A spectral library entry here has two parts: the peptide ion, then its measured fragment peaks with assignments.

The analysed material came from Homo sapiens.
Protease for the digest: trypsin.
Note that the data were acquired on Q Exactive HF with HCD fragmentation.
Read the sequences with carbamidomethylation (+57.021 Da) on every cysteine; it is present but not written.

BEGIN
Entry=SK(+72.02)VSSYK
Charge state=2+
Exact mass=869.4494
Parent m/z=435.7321
m/z, rel_int [%], Annotation
201.122, 5, 
201.951, 4, 
209.480, 4, 
214.774, 9, 
229.119, 10, b4-NH3(2+)
253.119, 12, 
256.130, 12, 
270.145, 7, b2-H2O
288.156, 44, b2
292.167, 6, y2-H2O
310.176, 20, y2
377.709, 5, 
387.224, 8, b3
391.191, 5, 
392.216, 8, y6(2+)
397.208, 27, y3
406.963, 5, 
409.211, 8, 
411.903, 5, 
419.190, 6, 
484.242, 50, y4
565.289, 6, 
576.315, 8, 
583.310, 100, y5
584.583, 8, 
625.321, 5, 
686.547, 5, 
783.428, 9, y6
END
Confidence: 90%

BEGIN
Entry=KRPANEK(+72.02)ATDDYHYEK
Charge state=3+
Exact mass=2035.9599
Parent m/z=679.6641
m/z, rel_int [%], Annotation
214.051, 21, 
214.071, 17, 
258.145, 28, y2-H2O
268.177, 45, b2-NH3
276.154, 22, y2
285.203, 26, b2
301.128, 19, int. YH
302.555, 12, 
340.184, 11, b6-NH3(2+)
397.098, 11, 
431.231, 15, 
431.725, 11, 
439.219, 48, y3
439.744, 16, b7-H2O(2+)
440.239, 72, b7-NH3(2+)
448.754, 58, b7(2+)
462.254, 13, 
470.271, 18, 
475.755, 29, b8-NH3(2+)
484.271, 29, b8(2+)
512.036, 10, 
527.220, 13, y8-NH3(2+)
535.724, 20, y8(2+)
555.211, 14, 
567.340, 27, b5
571.241, 19, y9(2+)
576.276, 36, y4
612.299, 21, int. PANEK(+72.02)
632.231, 20, 
673.988, 39, parent-NH3(3+)
696.383, 72, b6
713.404, 100, 
739.336, 43, y5
769.389, 11, 
795.297, 13, 
799.880, 15, b13(2+)
800.376, 16, b13(2+) isotope
854.362, 27, y6
866.327, 15, 
896.498, 15, b7
969.399, 37, y7
1070.444, 64, y8
1141.482, 91, y9
1142.471, 40, 
1257.504, 12, 
2011.718, 13, 
END
Confidence: 90%